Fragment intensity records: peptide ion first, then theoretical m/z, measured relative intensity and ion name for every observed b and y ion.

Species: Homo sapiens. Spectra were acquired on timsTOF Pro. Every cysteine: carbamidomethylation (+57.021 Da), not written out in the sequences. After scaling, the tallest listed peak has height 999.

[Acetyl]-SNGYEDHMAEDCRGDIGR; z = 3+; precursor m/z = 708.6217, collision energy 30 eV
> 301.114 938 b3
> 345.224 621 y3
> 417.206 950 y7 2+
> 464.178 548 b4
> 474.719 999 y8 2+
> 517.273 347 y5
> 539.241 646 y9 2+
> 574.759 847 y10 2+
> 640.280 463 y11 2+
> 708.809 749 y12 2+
> 766.322 530 y13 2+
> 830.844 987 y14 2+
> 833.405 591 y7
> 845.306 213 b7
> 890.320 55 b15 2+
> 912.375 67 y15 2+
> 940.886 627 y16 2+
> 946.862 579 b16 2+
> 1047.384 55 b9
> 1291.453 731 b11

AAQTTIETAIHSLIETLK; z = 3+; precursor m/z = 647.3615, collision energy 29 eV
> 372.188 379 b4
> 470.777 999 y8 2+
> 490.287 709 y4
> 569.299 413 b11 2+
> 603.371 409 y5
> 613.361 507 y11 2+
> 677.882 418 y12 2+
> 734.424 295 y13 2+
> 784.948 423 y14 2+
> 803.487 404 y7
> 816.410 98 b8
> 835.472 468 y15 2+
> 899.501 344 y16 2+
> 940.546 330 y8
> 1053.630 221 y9
> 1225.715 217 y11

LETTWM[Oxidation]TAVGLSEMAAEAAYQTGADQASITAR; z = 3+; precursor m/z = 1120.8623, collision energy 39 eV
> 347.204 785 y3
> 547.320 703 y5
> 746.416 673 y7
> 861.442 897 y8
> 950.429 204 b8
> 1090.549 734 y11
> 1306.635 999 b12

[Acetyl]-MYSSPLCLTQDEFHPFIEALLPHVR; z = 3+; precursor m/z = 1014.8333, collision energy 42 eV
> 337.122 384 b2
> 367.737 776 y6 2+
> 424.154 454 b3
> 508.299 824 y4
> 511.186 265 b4
> 608.238 461 b5
> 621.383 286 y5
> 721.323 999 b6
> 805.504 328 y7
> 881.353 496 b7
> 934.547 398 y8
> 974.507 412 y16 2+
> 1025.031 496 y17 2+
> 1081.573 321 y18 2+
> 1161.589 342 y19 2+
> 1266.657 705 y21 2+
> 1291.752 384 y11

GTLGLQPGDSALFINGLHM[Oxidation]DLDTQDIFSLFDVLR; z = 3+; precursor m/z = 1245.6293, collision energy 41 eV
> 329.182 604 b4
> 442.266 999 b5
> 502.298 487 y4
> 570.325 663 b6
> 1027.504 546 b20 2+
> 1257.647 243 b13
> 1583.282 856 y28 2+

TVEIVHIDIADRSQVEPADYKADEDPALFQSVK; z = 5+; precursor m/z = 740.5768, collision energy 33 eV
> 304.674 838 y5 2+
> 330.166 431 b3
> 333.213 388 y3
> 443.250 398 b4
> 445.261 999 y8 2+
> 461.272 540 y4
> 542.318 402 b5
> 567.295 246 y10 2+
> 608.340 270 y5
> 679.377 355 b6
> 721.424 502 y6
> 724.375 393 y13 2+
> 789.418 540 b14 2+
> 792.461 440 y7
> 838.952 497 b15 2+
> 889.514 473 y8
> 903.473 459 b16 2+
> 947.465 488 y17 2+
> 987.518 374 b18 2+
> 1004.541 218 y9
> 1045.032 497 b19 2+
> 1126.563 544 b20 2+
> 1226.129 426 b22 2+
> 1319.648 213 y12

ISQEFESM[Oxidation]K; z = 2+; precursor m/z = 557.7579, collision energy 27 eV
> 294.148 662 y2
> 381.180 307 y3
> 510.223 427 y4
> 657.291 740 y5
> 786.334 999 y6
> 914.392 325 y7
> 1001.424 331 y8

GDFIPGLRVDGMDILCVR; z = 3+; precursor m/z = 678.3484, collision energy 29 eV
> 320.124 478 b3
> 433.208 521 b4
> 535.785 889 b10 2+
> 547.302 318 y4
> 660.386 187 y5
> 667.339 708 y11 2+
> 752.392 516 y13 2+
> 775.413 417 y6
> 800.919 999 y14 2+
> 857.461 456 y15 2+
> 930.995 571 y16 2+

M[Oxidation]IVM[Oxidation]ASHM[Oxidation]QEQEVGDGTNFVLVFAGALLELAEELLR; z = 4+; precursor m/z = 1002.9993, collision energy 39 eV
> 288.203 426 y2
> 401.287 321 y3
> 486.772 377 y8 2+
> 507.231 601 b4
> 530.330 831 y4
> 578.268 251 b5
> 659.372 328 y5
> 665.300 391 b6
> 667.781 782 b11 2+
> 730.409 650 y6
> 732.302 971 b12 2+
> 781.836 643 b13 2+
> 810.347 552 b14 2+
> 843.493 503 y7
> 867.860 999 b15 2+
> 879.014 594 y16 2+
> 972.536 489 y8
> 1003.916 154 b18 2+
> 1077.450 391 b19 2+
> 1077.453 391 b9
> 1085.620 175 y9
> 1126.985 398 b20 2+
> 1198.704 370 y10
> 1269.741 251 y11
> 1273.697 538 y24 2+
> 1326.763 356 y12
> 1334.554 573 b11

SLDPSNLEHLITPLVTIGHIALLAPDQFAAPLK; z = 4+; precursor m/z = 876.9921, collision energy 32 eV
> 357.250 655 y3
> 493.769 745 y9 2+
> 499.324 423 y5
> 529.287 435 y10 2+
> 585.830 999 y11 2+
> 646.392 186 y6
> 660.843 356 b12 2+
> 709.370 463 b13 2+
> 774.451 203 y7
> 889.478 451 y8
> 986.531 446 y9
> 1143.665 547 y22 2+
> 1168.155 305 b22 2+

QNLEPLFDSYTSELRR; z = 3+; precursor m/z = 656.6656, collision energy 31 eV
> 243.109 302 b2
> 356.193 519 b3
> 485.235 357 b4
> 506.265 723 y8 2+
> 563.778 247 y9 2+
> 637.312 306 y10 2+
> 693.854 999 y11 2+
> 695.372 344 b6
> 742.381 587 y12 2+
> 806.902 544 y13 2+
> 863.444 455 y14 2+
> 920.465 217 y15 2+
> 924.490 472 y7
> 1044.500 132 b9

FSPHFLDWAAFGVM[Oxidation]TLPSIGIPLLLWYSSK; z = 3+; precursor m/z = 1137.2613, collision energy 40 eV
> 321.177 514 y3
> 484.240 306 y4
> 586.780 616 b10 2+
> 610.358 722 y10 2+
> 670.320 257 y5
> 688.825 592 b12 2+
> 729.372 121 b6
> 783.404 218 y6
> 787.453 529 y14 2+
> 811.877 509 b14 2+
> 843.995 979 y15 2+
> 844.399 228 b7
> 862.401 587 b15 2+
> 894.519 359 y16 2+
> 896.488 446 y7
> 918.943 398 b16 2+
> 967.469 999 b17 2+
> 968.037 349 y17 2+
> 1010.985 252 b18 2+
> 1030.478 233 b8
> 1067.527 606 b19 2+
> 1096.038 354 b20 2+
> 1101.515 500 b9
> 1106.625 92 y9
> 1152.580 228 b21 2+
> 1155.134 412 y21 2+
> 1172.552 315 b10
> 1219.708 175 y10
> 1257.648 417 b23 2+
> 1276.730 44 y11
> 1314.190 553 b24 2+
> 1376.642 301 b12
> 1573.899 194 y14

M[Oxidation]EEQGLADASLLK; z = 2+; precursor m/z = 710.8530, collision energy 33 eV
> 260.197 797 y2
> 277.085 695 b2
> 373.281 246 y3
> 406.128 766 b3
> 460.313 202 y4
> 531.350 484 y5
> 534.186 330 b4
> 591.208 238 b5
> 646.377 801 y6
> 704.292 999 b6
> 717.414 172 y7
> 775.329 343 b7
> 830.498 312 y8
> 887.520 458 y9
> 890.356 453 b8
> 1015.578 858 y10
> 1048.425 330 b10
> 1144.621 471 y11
> 1161.509 167 b11

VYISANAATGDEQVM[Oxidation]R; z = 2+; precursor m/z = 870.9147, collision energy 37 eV
> 421.223 999 y3
> 463.255 692 b4
> 534.292 430 b5
> 549.281 491 y4
> 719.372 315 b7
> 850.372 579 y7
> 951.420 526 y8
> 1022.457 570 y9
> 1093.494 561 y10
> 1207.537 464 y11
> 1278.574 272 y12
> 1419.675 430 b14